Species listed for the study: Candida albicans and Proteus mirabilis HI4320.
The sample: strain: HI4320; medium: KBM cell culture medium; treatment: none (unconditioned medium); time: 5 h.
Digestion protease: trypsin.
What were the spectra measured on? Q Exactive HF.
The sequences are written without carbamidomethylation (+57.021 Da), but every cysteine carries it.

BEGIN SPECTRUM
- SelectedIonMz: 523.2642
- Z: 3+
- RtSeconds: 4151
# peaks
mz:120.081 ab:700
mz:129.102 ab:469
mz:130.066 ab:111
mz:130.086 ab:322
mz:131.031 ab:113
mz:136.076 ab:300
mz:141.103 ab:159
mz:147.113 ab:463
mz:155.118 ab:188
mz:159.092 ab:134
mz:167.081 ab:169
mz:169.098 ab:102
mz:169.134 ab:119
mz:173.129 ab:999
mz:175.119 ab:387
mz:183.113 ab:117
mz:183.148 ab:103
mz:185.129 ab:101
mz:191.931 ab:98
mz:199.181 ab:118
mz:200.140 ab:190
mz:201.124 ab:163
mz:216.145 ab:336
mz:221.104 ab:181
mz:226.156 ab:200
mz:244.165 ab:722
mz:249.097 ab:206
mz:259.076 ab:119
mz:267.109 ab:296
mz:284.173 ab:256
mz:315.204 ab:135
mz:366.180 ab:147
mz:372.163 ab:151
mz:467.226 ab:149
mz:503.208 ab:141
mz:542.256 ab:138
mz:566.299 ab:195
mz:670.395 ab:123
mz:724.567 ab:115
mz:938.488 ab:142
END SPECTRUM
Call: SLEHVLSM[Oxidation]IEEHK
P(correct): 99%
Also possible: none found
PTMs: oxidation on M8
Chemical formula: C67H110N18O23S
Bonds covered: 6 of 12
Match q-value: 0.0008
Protein match: Glutamine synthetase (glnA, B4EZI4)
Organism: Proteus mirabilis
Peak labels:
129.102: y1-H2O
130.086: y1-NH3
147.113: y1
173.129: a2
183.113: b2-H2O
201.124: b2
284.173: y2
366.180: internal EHV
467.226: b4
542.256: y4
566.299: b5